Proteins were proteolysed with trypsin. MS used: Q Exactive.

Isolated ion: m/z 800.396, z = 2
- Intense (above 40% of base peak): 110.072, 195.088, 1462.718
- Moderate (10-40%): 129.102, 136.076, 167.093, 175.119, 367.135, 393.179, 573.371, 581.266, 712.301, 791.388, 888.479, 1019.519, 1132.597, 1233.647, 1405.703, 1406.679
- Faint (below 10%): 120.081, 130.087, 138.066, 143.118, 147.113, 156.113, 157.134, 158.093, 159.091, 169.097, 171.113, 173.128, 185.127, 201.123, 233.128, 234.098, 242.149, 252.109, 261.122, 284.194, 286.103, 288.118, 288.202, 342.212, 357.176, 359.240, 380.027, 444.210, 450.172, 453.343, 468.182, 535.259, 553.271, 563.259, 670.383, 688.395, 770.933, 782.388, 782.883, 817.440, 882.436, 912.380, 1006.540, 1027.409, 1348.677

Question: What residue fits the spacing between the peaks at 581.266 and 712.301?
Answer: The difference is 131.035, which corresponds to methionine (M), residue mass 131.040.

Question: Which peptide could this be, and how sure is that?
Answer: HGGDTLMAEDTLALR
Match confidence: 99%

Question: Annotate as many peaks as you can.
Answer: 110.072: immonium H, 157.134: LA-CO internal, 158.093: y1-NH3, 167.093: a2, 175.119: y1, 185.127: LA internal, 195.088: b2, 234.098: b3-H2O, 252.109: b3, 288.202: y2, 342.212: y3-NH3, 359.240: y3, 367.135: b4, 450.172: b5-H2O, 468.182: b5, 553.271: a6, 563.259: b6-H2O, 573.371: y5, 581.266: b6, 670.383: y6-H2O, 688.395: y6, 712.301: b7, 791.388: precursor-H2O 2+, 817.440: y7, 888.479: y8, 912.380: b9, 1019.519: y9, 1027.409: b10, 1132.597: y10, 1233.647: y11, 1348.677: y12, 1405.703: y13, 1462.718: y14

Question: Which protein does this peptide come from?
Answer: Phosphoribosylformylglycinamidine synthase (purL, Q1D9V4), residues 972 to 986.